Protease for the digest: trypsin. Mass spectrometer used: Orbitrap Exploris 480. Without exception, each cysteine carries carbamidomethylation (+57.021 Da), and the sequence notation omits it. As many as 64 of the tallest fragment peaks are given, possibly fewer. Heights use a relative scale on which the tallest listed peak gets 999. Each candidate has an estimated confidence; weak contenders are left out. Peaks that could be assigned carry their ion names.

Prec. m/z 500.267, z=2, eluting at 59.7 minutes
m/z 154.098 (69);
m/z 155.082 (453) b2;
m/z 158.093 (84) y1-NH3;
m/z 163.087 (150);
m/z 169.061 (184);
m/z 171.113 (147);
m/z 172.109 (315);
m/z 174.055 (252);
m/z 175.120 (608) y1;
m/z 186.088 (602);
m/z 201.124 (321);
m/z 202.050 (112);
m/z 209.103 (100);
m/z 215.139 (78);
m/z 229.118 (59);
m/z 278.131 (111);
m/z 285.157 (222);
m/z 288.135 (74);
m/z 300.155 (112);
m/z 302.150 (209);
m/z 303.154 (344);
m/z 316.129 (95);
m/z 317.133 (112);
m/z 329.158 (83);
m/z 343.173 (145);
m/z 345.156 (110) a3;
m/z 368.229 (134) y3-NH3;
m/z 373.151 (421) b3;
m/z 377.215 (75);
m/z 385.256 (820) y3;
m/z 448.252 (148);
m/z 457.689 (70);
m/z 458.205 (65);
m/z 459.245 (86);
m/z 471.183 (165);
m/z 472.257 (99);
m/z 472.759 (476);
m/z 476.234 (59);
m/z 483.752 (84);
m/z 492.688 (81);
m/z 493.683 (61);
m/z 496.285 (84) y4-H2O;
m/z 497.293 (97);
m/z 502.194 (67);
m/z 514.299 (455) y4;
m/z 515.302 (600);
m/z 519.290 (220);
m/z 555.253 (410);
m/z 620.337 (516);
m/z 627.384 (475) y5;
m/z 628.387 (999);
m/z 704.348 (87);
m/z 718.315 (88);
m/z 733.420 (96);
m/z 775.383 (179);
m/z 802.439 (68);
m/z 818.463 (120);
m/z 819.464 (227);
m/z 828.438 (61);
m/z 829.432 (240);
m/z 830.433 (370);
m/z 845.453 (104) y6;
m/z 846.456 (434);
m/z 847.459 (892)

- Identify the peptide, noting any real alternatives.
  GPW(+31.99)LEPLR
Reliability: 0.90

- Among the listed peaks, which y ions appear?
  y1, y3, y4, y5 and y6.

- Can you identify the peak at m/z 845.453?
  Peak at m/z 845.453, assigned y6: the last 6 residues (WLEPLR), charge 1+.

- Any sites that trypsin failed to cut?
  No missed sites.

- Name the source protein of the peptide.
  Photosystem II CP43 reaction center protein (psbC, P10898), residues 351 to 358.